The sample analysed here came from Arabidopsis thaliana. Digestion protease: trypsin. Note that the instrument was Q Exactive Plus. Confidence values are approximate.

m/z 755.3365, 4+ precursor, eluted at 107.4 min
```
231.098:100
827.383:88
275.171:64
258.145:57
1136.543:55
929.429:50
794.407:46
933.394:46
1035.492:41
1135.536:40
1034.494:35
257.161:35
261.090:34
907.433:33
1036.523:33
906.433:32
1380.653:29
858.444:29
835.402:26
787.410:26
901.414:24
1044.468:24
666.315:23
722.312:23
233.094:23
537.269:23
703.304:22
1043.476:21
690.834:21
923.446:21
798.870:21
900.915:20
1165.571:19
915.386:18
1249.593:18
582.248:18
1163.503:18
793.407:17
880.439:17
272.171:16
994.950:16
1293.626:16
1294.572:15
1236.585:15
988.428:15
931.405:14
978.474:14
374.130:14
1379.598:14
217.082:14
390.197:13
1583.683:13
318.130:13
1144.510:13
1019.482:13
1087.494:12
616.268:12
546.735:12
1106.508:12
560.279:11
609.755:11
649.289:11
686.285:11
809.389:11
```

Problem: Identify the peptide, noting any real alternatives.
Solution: TESGNDKNSPMGFGSESGAELEKEFDQK (0.99)

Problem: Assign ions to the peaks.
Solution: int(ES) 217.082, b2 231.098, y2-H2O 257.161, y2-NH3 258.145, y2 275.171, b3 318.130, int(SGND) 374.130, y3 390.197, y4 537.269, b12^2 609.755, y5-NH3 649.289, y5 666.315, y12^2 690.834, y6 794.407, y14^2 798.870, y15^2 827.383, y16^2 900.915, y16^2 iso1 901.414, b26^3 915.386, y7 923.446, y17^2 929.429, b9 933.394, y18^2 994.950, y8 1036.523, y19^2 1043.476, y9 1165.571, y11 1293.626, y12 1380.653
Further peaks fit a co-eluting peptide: EMLTGAALMDEATR [z=2] - b2 261.090, y6 722.312, y7 835.402, y8 906.433, y10 1034.494, y11 1135.536